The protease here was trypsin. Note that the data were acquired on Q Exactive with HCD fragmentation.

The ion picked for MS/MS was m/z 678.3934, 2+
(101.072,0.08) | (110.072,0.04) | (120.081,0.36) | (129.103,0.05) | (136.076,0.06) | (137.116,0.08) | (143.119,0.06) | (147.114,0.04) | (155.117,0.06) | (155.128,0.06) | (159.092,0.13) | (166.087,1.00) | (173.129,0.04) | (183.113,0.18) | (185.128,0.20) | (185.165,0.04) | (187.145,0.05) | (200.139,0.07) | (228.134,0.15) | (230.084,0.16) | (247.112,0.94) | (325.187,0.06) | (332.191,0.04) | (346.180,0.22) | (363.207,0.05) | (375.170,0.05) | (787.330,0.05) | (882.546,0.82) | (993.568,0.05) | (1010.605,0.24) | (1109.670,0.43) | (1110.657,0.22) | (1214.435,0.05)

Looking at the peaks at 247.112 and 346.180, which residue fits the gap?
Difference 99.068, in line with valine (V) (residue mass 99.068).

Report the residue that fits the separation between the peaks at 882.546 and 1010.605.
The observed gap, 128.059, agrees with the residue mass of glutamine (Q), 128.059.

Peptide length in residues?
Number of residues: 11.

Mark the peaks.
101.072: immonium Q, 120.081: immonium F, 183.113: b2-CH4SO, 185.128: y1, 200.139: int. VQ-CO, 228.134: int. VQ, 247.112: b2, 325.187: int. VQP, 346.180: b3, 375.170: int. M[+15.9949]VQ, 882.546: y7, 993.568: y8-NH3, 1010.605: y8, 1109.670: y9

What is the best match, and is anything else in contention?
VM[+15.9949]VQPINLIFR[+10.0083]
Confidence: 0.99

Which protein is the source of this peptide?
Small nuclear ribonucleoprotein E (SNRPE, P62304, Homo sapiens), residues 13 to 23.

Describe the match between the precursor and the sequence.
Taking 678.3908 as the calculated m/z, the error equals +3.8 ppm.

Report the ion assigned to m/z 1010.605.
m/z 1010.605 is labelled y8, which refers to the last 8 residues (QPINLIFR), charge 1+.

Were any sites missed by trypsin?
Zero missed sites.